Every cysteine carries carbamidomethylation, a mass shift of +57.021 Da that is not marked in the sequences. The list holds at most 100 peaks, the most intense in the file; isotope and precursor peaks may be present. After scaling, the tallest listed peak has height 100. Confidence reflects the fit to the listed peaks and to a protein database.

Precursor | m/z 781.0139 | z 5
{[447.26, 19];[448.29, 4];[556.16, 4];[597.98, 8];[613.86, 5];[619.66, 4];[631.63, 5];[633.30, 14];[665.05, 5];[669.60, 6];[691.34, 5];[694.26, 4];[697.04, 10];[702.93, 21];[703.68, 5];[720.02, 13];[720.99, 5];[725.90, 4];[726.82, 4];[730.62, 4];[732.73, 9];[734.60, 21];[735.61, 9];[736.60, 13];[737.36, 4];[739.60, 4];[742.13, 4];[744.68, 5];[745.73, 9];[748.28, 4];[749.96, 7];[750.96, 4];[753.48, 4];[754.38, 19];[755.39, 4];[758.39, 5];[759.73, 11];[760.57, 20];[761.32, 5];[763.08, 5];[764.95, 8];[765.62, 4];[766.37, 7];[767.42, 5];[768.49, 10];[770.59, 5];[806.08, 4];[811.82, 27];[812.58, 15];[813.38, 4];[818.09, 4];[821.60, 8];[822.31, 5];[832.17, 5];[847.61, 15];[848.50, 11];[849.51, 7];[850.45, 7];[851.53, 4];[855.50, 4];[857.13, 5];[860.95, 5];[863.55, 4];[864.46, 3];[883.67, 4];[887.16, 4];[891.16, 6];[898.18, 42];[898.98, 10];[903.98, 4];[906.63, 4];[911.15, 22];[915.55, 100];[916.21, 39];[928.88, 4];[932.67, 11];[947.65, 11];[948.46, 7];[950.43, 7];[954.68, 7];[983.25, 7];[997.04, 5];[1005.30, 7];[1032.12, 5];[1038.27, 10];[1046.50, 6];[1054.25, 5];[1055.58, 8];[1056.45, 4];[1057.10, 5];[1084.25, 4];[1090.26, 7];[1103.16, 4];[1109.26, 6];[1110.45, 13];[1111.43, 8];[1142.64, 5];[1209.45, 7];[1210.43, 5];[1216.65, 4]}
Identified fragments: y5 (447.26); y6 (633.30); y9 (950.43); y10 (1110.45); y13 2+ (720.02); y16 2+ (847.61); y23 2+ (1216.65); y30 3+ (1038.27); b20 3+ (702.93); b21 3+ (736.60); b24 3+ (821.60); y23 3+ or y15 2+ (811.82); b26 3+ or y17 2+ (898.18); b9 or y27 3+ (947.65); y5 13C (448.29); y10 13C (1111.43)
Peptide matches:
1) NKPHVNVGTIGHVDHGKTTLTAALTKVCSETWGGSAR via the M+1 peak (0.35)
2) N(deam)KPHVNVGTIGHVDHGKTTLTAALTKVCSETWGGSAR (0.30)
3) NKPHVN(deam)VGTIGHVDHGKTTLTAALTKVCSETWGGSAR (0.20)

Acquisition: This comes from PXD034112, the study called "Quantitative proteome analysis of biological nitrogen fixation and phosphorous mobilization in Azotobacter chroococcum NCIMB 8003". The sample: organism: Azotobacter chroococcum; strain: NCIMB 8003; material: cells. Digestion protease: trypsin. Acquisition details: instrument Orbitrap Fusion, fragmentation CID. Fragments were measured at unit resolution, so match them within 0.5 m/z.